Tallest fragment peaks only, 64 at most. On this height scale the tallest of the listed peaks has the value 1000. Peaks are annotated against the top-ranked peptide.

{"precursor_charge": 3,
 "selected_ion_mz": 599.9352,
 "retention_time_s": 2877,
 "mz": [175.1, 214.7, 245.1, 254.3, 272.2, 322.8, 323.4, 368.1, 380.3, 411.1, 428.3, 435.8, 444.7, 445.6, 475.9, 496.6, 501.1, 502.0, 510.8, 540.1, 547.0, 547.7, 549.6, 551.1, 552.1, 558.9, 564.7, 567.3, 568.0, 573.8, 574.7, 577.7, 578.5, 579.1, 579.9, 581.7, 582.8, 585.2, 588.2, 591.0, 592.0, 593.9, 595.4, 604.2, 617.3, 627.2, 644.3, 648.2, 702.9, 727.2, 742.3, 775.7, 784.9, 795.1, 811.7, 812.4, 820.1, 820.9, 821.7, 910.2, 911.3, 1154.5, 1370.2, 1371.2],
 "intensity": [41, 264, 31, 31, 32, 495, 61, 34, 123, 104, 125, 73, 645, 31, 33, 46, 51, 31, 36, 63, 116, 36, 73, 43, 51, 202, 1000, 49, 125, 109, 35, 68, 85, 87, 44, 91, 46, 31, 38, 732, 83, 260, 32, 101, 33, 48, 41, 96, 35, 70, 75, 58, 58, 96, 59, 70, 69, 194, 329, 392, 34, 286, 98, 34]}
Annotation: 175.1 y1 | 428.3 y3 | 214.7 y3²⁺ | 644.3 y5 | 322.8 y5²⁺ | 380.3 y6²⁺ | 444.7 y7²⁺ | 604.2 y10²⁺ | 727.2 y12²⁺ | 475.9 b2 | 591.0 b3 | 648.2 b4 | 795.1 b5 | 910.2 b6 | 1154.5 b8 | 577.7 b8²⁺ | 1370.2 b10 | 812.4 b12²⁺ | 411.1 y3-NH3 | 540.1 y4-NH3 | 627.2 y5-NH3 | 742.3 y6-NH3 | 593.9 precursor-H2O³⁺ | 592.0 b3 M+1 | 911.3 b6 M+1 | 1371.2 b10 M+1
Peptide call: (+229.16)-DMDGFDEDSEPRR
Confidence in the match: 99%
Molecular formula: C70[13C]4H113N20[15N]O29S; Monoisotopic mass: 1796.7838 Da; Precursor error: -0.0 ppm; Matched intensity: 56%; Backbone bonds with an ion: 10 of 12; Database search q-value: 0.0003; Protein match: 45 kDa calcium-binding protein (Sdf4, Q61112); Protein positions: 85-97; Organism: Mus musculus; Precursor neutral mass: 1796.784 Da; Stretches of unproven order: S9-E10, P11-R12

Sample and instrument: Sampled organism(s): Mus musculus. Proteins were proteolysed with trypsin. Fragmentation was carried out by CID. The fragment scans are low resolution (about ±0.5 m/z).